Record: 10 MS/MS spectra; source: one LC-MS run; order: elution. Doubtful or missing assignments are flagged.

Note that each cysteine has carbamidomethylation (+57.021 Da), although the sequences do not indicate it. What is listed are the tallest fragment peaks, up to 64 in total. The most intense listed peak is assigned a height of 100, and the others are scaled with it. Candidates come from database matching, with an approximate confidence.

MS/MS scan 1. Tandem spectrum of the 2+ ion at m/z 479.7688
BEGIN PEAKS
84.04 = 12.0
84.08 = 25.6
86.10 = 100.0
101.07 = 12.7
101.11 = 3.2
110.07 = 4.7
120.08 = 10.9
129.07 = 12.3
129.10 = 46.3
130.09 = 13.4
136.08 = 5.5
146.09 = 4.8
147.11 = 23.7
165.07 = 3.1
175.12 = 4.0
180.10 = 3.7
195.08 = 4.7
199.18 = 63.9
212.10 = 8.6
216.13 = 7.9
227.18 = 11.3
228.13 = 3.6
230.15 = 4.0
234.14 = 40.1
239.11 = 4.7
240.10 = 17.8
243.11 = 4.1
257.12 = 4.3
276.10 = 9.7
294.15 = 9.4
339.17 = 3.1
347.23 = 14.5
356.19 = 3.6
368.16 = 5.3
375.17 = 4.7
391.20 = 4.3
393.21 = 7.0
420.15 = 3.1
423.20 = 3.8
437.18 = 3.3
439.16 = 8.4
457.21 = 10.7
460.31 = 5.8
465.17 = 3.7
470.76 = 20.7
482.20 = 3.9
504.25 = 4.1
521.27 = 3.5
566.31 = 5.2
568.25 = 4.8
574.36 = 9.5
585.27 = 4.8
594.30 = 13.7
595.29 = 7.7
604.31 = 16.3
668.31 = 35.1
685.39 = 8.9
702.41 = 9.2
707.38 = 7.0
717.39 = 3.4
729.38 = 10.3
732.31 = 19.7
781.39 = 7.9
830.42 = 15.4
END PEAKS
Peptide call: QQQNLLSK
Confidence: very high, 99%
Mods: none | Precursor error: -1.4 ppm
Assigned peaks: 147.11 = y1, 234.14 = y2, 347.23 = y3, 460.31 = y4, 574.36 = y5, 702.41 = y6, 257.12 = b2, 129.10 = y1-H2O, 130.09 = y1-NH3, 216.13 = y2-H2O, 685.39 = y6-NH3, 239.11 = b2-H2O, 240.10 = b2-NH3, 368.16 = b3-NH3, 482.20 = b4-NH3, 594.30 = b5-H2O, 707.38 = b6-H2O, 101.07 = a1, 470.76 = p-H2O²⁺, 199.18 = internal-LL-CO, 227.18 = internal-LL, 228.13 = internal-NL, 243.11 = internal-QN, 356.19 = internal-QNL, 84.04 = imm(Q-NH3), 84.08 = imm(K-NH3), 86.10 = imm(L/I), 101.11 = imm(K)

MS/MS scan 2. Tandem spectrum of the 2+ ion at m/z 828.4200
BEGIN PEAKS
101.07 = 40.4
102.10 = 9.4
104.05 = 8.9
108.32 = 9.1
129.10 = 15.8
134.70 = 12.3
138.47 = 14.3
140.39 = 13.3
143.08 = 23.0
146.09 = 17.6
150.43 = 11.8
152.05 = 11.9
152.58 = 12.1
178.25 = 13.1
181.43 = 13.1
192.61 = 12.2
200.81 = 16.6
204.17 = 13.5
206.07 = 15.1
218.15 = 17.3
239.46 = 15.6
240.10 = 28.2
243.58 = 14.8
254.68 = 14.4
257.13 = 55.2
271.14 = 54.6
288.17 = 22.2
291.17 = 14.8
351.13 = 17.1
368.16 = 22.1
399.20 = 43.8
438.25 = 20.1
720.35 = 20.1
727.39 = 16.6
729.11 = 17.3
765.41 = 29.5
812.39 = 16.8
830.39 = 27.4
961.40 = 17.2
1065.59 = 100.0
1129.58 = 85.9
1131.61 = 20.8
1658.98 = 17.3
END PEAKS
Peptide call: AAQQQPLQAAFM[Oxidation]AHK
Confidence: high, 90%
Mods: oxidation on M12 | Precursor error: +0.3 ppm | Protein: DNA 3'-5' helicase (CTM53_10675, A0AAJ3RQ89)
Assigned peaks: 720.35 = y6, 1129.58 = y10, 143.08 = b2, 271.14 = b3, 399.20 = b4, 129.10 = y1-H2O, 438.25 = y4-CH4SO, 727.39 = y7-CH4SO, 1065.59 = y10-CH4SO, 101.07 = imm(Q)

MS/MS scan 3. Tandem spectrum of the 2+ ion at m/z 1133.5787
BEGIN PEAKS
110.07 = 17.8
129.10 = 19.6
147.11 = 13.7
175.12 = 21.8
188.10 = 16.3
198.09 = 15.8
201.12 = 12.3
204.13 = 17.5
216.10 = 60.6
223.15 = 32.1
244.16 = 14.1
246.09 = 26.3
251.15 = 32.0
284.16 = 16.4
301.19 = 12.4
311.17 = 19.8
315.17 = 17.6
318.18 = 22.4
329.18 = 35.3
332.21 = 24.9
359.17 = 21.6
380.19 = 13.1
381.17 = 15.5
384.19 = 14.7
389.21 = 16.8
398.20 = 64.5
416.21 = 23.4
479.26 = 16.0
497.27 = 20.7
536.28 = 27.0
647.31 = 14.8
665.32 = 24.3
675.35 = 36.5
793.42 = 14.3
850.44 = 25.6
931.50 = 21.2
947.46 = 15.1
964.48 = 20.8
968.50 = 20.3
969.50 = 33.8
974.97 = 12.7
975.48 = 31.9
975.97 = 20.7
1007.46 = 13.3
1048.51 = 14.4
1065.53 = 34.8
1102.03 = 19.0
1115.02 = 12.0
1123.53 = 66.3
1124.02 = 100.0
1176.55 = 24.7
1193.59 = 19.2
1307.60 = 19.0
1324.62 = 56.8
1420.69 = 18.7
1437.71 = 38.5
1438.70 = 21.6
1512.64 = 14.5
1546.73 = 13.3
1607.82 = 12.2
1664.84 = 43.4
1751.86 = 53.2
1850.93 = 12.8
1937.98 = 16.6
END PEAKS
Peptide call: NTLSVSGGLLMQTNGKEFANGK
Confidence: very high, 99%
Mods: none | Precursor error: +0.2 ppm
Assigned peaks: 147.11 = y1, 204.13 = y2, 318.18 = y3, 389.21 = y4, 536.28 = y5, 665.32 = y6, 793.42 = y7, 850.44 = y8, 964.48 = y9, 1065.53 = y10, 1193.59 = y11, 1324.62 = y12, 1437.71 = y13, 1607.82 = y15, 1664.84 = y16, 1751.86 = y17, 1850.93 = y18, 1937.98 = y19, 969.50 = y19²⁺, 216.10 = b2, 329.18 = b3, 416.21 = b4, 129.10 = y1-H2O, 647.31 = y6-H2O, 947.46 = y9-NH3, 1048.51 = y10-NH3, 1176.55 = y11-NH3, 1307.60 = y12-NH3, 1420.69 = y13-NH3, 198.09 = b2-H2O, 311.17 = b3-H2O, 398.20 = b4-H2O, 497.27 = b5-H2O, 188.10 = a2, 301.19 = a3, 201.12 = internal-LS, 315.17 = internal-GKE

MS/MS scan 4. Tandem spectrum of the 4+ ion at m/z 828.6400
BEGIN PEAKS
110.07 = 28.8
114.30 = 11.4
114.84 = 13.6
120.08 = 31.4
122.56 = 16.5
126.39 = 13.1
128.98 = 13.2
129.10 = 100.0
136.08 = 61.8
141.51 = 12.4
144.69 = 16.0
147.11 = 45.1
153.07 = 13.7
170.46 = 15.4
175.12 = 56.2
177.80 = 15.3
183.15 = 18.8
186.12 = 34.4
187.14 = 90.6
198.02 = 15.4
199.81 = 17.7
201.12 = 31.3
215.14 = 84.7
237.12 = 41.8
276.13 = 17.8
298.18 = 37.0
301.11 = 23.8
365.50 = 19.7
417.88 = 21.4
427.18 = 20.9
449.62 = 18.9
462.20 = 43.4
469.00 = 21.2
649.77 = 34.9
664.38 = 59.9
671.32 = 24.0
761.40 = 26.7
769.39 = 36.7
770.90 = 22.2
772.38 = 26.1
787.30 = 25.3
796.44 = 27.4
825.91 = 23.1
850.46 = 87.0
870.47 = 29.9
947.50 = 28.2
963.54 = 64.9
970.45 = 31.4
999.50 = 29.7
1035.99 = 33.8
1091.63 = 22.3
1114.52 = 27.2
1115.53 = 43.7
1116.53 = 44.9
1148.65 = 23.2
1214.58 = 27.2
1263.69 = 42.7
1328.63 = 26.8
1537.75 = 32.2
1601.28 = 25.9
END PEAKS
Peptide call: LEQHYHDMQDM[Oxidation]EFTVQDGKLWFLQTR
Confidence: low, 55%
Runners-up: LEQHYHDM[Oxidation]QDMEFTVQDGKLWFLQTR (very low, 35%)
Assigned peaks for the first candidate: 175.12 = y1, 664.38 = y5, 850.46 = y6, 963.54 = y7, 1091.63 = y8, 1148.65 = y9, 1263.69 = y10, 796.44 = y13²⁺, 671.32 = b5, 462.20 = b7²⁺, 787.30 = b12²⁺, 999.50 = y16-NH3²⁺, 215.14 = a2, 301.11 = internal-QDG, 110.07 = imm(H), 120.08 = imm(F), 136.08 = imm(Y)

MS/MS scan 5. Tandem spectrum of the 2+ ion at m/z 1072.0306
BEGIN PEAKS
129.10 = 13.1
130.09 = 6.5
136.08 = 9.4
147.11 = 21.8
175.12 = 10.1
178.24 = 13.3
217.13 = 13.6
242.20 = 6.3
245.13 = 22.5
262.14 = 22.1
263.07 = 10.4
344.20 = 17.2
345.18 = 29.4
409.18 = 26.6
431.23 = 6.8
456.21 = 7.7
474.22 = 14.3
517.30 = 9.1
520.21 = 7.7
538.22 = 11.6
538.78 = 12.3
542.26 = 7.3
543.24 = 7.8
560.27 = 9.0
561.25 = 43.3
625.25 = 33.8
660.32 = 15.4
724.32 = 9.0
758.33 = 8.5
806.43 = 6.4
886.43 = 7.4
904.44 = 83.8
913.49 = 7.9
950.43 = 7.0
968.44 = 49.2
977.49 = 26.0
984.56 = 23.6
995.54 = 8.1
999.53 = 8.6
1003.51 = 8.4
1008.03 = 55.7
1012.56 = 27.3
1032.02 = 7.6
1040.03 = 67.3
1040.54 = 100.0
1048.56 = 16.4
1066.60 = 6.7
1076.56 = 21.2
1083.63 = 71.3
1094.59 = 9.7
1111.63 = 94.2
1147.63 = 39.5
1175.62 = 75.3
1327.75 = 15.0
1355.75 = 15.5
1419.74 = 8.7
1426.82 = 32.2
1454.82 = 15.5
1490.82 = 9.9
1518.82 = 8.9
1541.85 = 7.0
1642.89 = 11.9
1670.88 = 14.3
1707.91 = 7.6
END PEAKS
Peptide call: RLM[Oxidation]EFLGNVVPFVSEM[Oxidation]DK
Confidence: very high, 99%
Mods: oxidation on M3 and oxidation on M16 | Precursor error: -1.1 ppm
Assigned peaks: 147.11 = y1, 262.14 = y2, 409.18 = y3, 538.22 = y4, 625.25 = y5, 724.32 = y6, 968.44 = y8, 806.43 = b6, 977.49 = b8, 1076.56 = b9, 538.78 = b9²⁺, 1175.62 = b10, 1419.74 = b12, 1518.82 = b13, 129.10 = y1-H2O, 130.09 = y1-NH3, 345.18 = y3-CH4SO, 474.22 = y4-CH4SO, 520.21 = y4-H2O, 561.25 = y5-CH4SO, 904.44 = y8-CH4SO, 950.43 = y8-H2O, 1003.51 = y9-CH4SO, 660.32 = y12-H2O²⁺, 913.49 = b8-CH4SO, 1012.56 = b9-CH4SO, 1111.63 = b10-CH4SO, 1355.75 = b12-CH4SO, 1454.82 = b13-CH4SO, 1541.85 = b14-CH4SO, 1670.88 = b15-CH4SO, 242.20 = a2, 1048.56 = a9, 1147.63 = a10, 1490.82 = a13, 1040.03 = p-CH4SO²⁺, 344.20 = internal-VPF, 431.23 = internal-PFVS, 560.27 = internal-PFVSE, 1040.54 = p-CH4SO²⁺ iso1

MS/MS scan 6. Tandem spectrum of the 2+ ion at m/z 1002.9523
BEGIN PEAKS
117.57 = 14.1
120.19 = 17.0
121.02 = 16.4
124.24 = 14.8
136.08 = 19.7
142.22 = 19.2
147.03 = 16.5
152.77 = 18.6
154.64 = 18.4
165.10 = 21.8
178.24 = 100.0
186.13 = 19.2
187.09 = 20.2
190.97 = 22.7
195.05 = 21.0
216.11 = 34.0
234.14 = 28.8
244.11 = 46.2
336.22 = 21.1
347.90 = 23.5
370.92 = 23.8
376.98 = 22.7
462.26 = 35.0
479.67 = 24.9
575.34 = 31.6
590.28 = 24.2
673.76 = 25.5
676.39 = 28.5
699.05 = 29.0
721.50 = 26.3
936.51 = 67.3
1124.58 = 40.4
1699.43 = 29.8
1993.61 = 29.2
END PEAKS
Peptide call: GWNDCTFSTPYTLDLSK
Confidence: high, 90%
Mods: only the fixed ones | Precursor error: -1.7 ppm
Assigned peaks: 234.14 = y2, 462.26 = y4, 575.34 = y5, 676.39 = y6, 936.51 = y8, 1124.58 = y10, 244.11 = b2, 216.11 = a2, 590.28 = internal-PYTLD, 136.08 = imm(Y)

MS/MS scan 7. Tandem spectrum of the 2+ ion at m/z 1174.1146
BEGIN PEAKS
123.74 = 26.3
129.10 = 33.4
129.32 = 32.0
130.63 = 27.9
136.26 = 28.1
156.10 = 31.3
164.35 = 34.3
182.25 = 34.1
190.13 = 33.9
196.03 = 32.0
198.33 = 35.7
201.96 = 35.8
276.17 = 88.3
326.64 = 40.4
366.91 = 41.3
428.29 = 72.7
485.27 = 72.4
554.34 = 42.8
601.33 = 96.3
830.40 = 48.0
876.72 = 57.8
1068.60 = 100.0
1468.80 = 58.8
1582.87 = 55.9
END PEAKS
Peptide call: IDQYM[Oxidation]ILSGEIPEKLPLDTR
Confidence: low, 60%
Assigned peaks: 276.17 = y2, 601.33 = y5, 1068.60 = y9

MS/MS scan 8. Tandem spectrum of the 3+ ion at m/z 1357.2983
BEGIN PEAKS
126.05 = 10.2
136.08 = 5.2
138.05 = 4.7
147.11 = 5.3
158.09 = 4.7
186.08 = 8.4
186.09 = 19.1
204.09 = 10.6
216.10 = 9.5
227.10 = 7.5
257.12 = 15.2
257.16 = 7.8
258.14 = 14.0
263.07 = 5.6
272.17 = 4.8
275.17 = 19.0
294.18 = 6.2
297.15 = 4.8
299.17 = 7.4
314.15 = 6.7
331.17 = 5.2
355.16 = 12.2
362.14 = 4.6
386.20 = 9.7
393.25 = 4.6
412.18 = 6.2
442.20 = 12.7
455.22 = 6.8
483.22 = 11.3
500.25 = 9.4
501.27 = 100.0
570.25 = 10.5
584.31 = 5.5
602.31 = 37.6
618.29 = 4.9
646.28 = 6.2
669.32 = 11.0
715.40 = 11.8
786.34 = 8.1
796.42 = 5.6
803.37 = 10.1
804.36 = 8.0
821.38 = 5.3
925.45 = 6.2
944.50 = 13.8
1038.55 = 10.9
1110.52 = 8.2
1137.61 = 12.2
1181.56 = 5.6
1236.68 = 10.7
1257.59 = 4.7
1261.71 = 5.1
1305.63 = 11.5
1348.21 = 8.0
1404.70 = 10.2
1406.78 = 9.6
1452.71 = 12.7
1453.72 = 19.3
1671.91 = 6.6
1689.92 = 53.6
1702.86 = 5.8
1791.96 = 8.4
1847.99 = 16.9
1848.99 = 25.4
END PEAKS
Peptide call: NAAGQPTGEGQVFM[Oxidation]NYDNTNELGQIVDM[Oxidation]VTQLTPEQK
Confidence: high, 90%
Mods: oxidation on M14 and oxidation on M28 | Precursor error: +1.2 ppm | Protein: Biopolymer transporter ExbD (CTM46_04295, A0A2D3LJF0)
Assigned peaks: 147.11 = y1, 275.17 = y2, 501.27 = y4, 602.31 = y5, 715.40 = y6, 944.50 = y8, 1305.63 = y11, 1404.70 = y12, 1702.86 = y15, 186.09 = b2, 257.12 = b3, 314.15 = b4, 442.20 = b5, 1110.52 = b12, 1257.59 = b13, 257.16 = y2-H2O, 258.14 = y2-NH3, 386.20 = y3-H2O, 584.31 = y5-H2O, 158.09 = a2, 216.10 = internal-NT, 227.10 = internal-PE, 263.07 = internal-DM[Oxidation], 299.17 = internal-LGQ, 355.16 = internal-PEQ, 362.14 = internal-VDM[Oxidation], 570.25 = internal-PTGEGQ, 136.08 = imm(Y)

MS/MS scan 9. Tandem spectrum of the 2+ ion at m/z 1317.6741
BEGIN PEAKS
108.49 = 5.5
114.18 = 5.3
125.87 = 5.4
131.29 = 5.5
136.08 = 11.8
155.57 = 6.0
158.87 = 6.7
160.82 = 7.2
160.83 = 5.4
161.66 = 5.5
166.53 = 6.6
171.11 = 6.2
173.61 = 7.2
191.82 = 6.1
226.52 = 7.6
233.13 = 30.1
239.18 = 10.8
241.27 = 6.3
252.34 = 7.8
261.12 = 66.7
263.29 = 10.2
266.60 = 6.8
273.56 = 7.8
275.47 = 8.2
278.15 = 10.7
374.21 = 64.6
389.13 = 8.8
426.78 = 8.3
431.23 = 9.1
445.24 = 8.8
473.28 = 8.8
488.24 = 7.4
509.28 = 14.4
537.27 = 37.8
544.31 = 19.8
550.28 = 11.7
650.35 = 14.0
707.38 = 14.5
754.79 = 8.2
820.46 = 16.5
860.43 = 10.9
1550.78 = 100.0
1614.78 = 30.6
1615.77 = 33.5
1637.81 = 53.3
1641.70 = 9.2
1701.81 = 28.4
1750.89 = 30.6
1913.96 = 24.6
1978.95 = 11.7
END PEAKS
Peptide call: VALPYLYLSPMYSLVNLM[Oxidation]FNNR
Confidence: low, 50%
Runners-up: VALPYLYLSPM[Oxidation]YSLVNLMFNNR (very low, 35%)
Assigned peaks for the first candidate: 550.28 = y4, 1614.78 = y13, 1701.81 = y14, 171.11 = b2, 544.31 = b5, 820.46 = b7, 860.43 = y7-CH4SO, 1550.78 = y13-CH4SO, 1637.81 = y14-CH4SO, 1750.89 = y15-CH4SO, 1913.96 = y16-CH4SO, 136.08 = imm(Y), 1615.77 = y13 iso1

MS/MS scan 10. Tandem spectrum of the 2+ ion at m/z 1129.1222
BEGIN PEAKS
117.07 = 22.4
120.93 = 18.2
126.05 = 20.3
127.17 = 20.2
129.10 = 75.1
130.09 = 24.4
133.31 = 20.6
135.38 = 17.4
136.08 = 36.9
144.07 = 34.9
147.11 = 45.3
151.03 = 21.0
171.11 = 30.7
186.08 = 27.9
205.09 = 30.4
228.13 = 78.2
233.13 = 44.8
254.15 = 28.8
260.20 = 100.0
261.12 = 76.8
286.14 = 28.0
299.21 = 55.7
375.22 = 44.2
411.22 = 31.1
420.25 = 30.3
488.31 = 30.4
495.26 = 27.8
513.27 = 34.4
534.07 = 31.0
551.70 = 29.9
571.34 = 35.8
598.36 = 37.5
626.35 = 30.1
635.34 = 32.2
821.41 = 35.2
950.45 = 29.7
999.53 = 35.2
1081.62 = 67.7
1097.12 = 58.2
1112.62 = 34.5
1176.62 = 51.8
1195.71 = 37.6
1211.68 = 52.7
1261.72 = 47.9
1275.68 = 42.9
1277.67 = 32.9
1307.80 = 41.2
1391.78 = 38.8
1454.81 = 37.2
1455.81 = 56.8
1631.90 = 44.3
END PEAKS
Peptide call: GLGVADLLDKVLLEADM[Oxidation]LDLK
Confidence: very high, 99%
Mods: oxidation on M17 | Precursor error: +0.5 ppm | Protein: Translation initiation factor IF-2 (infB, A0AAJ3VBH2)
Assigned peaks: 147.11 = y1, 260.20 = y2, 375.22 = y3, 488.31 = y4, 635.34 = y5, 821.41 = y7, 950.45 = y8, 1176.62 = y10, 1275.68 = y11, 1631.90 = y14, 171.11 = b2, 228.13 = b3, 513.27 = b6, 626.35 = b7, 1081.62 = b11, 1307.80 = b13, 999.53 = b19²⁺, 129.10 = y1-H2O, 130.09 = y1-NH3, 571.34 = y5-CH4SO, 1112.62 = y10-CH4SO, 1211.68 = y11-CH4SO, 1454.81 = y13-CH4SO, 495.26 = b6-H2O, 598.36 = a7, 1097.12 = p-CH4SO²⁺, 286.14 = internal-VAD, 1455.81 = y13-CH4SO iso1

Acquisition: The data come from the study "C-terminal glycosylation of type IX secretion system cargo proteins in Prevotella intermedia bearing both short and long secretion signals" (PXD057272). Origin (species): Prevotella intermedia ATCC 25611 = DSM 20706. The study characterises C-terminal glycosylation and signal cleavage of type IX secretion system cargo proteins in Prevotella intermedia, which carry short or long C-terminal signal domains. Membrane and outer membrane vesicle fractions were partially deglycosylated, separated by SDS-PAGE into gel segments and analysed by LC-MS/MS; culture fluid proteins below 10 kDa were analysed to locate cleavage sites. Sample conditions: strain: ATCC 25611; medium: brain-heart infusion and tryptic soy broth with hemin, vitamin K and cysteine; time: 24 h growth. The proteins had been digested by trypsin. The spectra were recorded on Orbitrap Fusion Lumos.